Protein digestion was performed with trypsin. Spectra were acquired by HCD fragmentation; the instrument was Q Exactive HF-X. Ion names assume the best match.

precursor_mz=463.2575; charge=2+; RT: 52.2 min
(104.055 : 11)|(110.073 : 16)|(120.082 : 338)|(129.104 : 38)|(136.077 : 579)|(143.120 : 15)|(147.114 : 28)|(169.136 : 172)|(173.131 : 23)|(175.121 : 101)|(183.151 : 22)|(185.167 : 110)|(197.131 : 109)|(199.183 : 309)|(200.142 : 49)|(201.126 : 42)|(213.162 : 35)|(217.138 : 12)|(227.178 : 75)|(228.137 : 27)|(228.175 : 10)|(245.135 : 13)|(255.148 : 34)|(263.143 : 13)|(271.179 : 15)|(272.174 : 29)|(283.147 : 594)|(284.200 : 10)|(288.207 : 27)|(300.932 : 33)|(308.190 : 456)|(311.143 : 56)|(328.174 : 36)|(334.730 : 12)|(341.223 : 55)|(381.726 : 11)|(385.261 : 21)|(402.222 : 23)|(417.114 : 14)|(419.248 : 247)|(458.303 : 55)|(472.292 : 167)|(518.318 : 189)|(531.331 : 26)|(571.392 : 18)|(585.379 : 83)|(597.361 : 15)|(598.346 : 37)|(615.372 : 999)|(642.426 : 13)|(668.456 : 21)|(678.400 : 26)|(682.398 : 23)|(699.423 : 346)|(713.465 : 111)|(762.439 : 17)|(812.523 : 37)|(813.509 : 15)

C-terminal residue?
The residue is arginine (R).

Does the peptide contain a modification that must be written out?
No modification to report.

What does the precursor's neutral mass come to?
The neutral mass is 924.500 Da, from (m/z − 1.00728) × 2.

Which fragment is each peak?
175.12  y(1)
288.21  y(2)
419.25  y(3)
518.32  y(4)
615.37  y(5)
308.19  y(5) 2+
762.44  y(6)
381.73  y(6) 2+
311.14  b(2)
271.18  y(2)-NH3
402.22  y(3)-NH3
598.35  y(5)-NH3
283.15  a(2)
169.14  internal-PV-CO
197.13  internal-PV
217.14  internal-ML-CO
245.14  internal-ML
328.17  internal-PVM
104.06  imm. M
120.08  imm. F
136.08  imm. Y

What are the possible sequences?
YFPVMLR, probability 0.99

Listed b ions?
b2.